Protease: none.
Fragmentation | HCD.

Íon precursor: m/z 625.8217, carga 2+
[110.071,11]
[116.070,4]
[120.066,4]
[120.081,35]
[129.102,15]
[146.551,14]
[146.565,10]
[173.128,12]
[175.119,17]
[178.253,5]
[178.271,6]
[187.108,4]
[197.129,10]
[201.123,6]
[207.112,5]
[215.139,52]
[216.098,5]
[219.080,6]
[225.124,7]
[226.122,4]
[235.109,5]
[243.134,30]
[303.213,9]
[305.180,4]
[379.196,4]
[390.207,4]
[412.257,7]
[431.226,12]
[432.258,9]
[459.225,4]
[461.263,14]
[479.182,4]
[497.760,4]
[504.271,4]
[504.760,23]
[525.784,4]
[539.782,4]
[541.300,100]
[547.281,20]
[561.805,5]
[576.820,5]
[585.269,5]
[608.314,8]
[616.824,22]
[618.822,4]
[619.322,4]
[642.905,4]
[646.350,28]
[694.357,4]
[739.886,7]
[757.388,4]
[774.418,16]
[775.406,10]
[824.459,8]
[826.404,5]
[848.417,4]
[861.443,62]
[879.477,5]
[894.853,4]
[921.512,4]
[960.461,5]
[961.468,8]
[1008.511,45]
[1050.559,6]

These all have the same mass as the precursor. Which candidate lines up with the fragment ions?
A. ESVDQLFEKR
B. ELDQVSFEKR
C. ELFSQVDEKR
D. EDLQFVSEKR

C: ELFSQVDEKR. Looking at matched b and y ions, we get 3 for A, 6 for B, 12 for C and 3 for D.

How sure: 0.99
Peak identities:
mz,ion
120.081,immonium F
175.119,y1+
207.112,internal FS-CO
215.139,a2+
216.098,internal SQ
225.124,b2-H2O+
235.109,internal FS
243.134,b2+
303.213,y2+
379.196,y6-NH3++
390.207,b3+
431.226,y7++
432.258,y3+
459.225,b4-H2O+
504.760,y8++
547.281,y4+
616.824,precursor-H2O++
646.350,y5+
757.388,y6-NH3+
774.418,y6+
861.443,y7+
1008.511,y8+